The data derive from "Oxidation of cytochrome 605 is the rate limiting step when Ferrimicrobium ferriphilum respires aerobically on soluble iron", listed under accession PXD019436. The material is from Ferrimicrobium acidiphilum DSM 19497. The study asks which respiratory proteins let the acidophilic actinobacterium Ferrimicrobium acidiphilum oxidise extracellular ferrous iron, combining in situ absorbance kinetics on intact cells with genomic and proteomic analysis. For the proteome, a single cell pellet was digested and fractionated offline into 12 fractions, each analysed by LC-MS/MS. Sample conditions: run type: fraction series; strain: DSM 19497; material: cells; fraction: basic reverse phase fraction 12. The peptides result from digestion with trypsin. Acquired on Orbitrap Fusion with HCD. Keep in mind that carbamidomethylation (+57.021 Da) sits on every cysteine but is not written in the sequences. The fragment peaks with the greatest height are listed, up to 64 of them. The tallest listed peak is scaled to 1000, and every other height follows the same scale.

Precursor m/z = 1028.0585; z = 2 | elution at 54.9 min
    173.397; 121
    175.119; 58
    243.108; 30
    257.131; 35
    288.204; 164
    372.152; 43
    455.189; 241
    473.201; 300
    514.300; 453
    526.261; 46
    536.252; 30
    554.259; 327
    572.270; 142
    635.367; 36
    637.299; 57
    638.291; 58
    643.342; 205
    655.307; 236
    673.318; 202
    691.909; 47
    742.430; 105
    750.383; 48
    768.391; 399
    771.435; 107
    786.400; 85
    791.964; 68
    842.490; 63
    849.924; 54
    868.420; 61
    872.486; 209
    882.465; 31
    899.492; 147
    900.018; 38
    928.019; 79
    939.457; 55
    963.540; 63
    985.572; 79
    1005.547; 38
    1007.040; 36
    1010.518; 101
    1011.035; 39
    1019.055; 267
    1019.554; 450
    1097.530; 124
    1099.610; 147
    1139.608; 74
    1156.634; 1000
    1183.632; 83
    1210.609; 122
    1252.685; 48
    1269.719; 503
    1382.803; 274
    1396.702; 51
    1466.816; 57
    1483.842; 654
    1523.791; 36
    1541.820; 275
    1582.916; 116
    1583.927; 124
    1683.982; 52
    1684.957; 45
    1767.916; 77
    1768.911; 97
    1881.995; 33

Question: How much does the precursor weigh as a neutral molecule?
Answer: It comes to 2054.102 Da, via (m/z − 1.00728) × 2.

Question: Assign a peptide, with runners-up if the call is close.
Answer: [Acetyl]-SAGNTVTLIGNLTKEPELR [confident, 99%]

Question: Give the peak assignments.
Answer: y1 = 175.119; y2 = 288.204; y4 = 514.300; y5 = 643.342; y6 = 771.435; y7 = 872.486; y8 = 985.572; y9 = 1099.610; y10 = 1156.634; y11 = 1269.719; y11++ = 635.367; y12 = 1382.803; y12++ = 691.909; y13 = 1483.842; y13++ = 742.430; y14 = 1582.916; y14++ = 791.964; y15 = 1683.982; y15++ = 842.490; y17++ = 928.019; y18++ = 963.540; b4 = 372.152; b5 = 473.201; b6 = 572.270; b7 = 673.318; b8 = 786.400; b9 = 899.492; b12 = 1183.632; b15 = 1541.820; b17 = 1767.916; y10-NH3 = 1139.608; y11-NH3 = 1252.685; y13-NH3 = 1466.816; b5-H2O = 455.189; b6-H2O = 554.259; b7-H2O = 655.307; b8-H2O = 768.391; b9-NH3 = 882.465; prec-H2O++ = 1019.055; prec-NH3++ = 1019.554; int(AGN) = 243.108; y14 iso1 = 1583.927; b17 iso1 = 1768.911

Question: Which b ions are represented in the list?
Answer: b4, b5, b6, b7, b8, b9, b12, b15 and b17.

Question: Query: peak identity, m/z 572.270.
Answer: Assignment for m/z 572.270: b6, i.e. the first 6 residues (SAGNTV), charge 1+.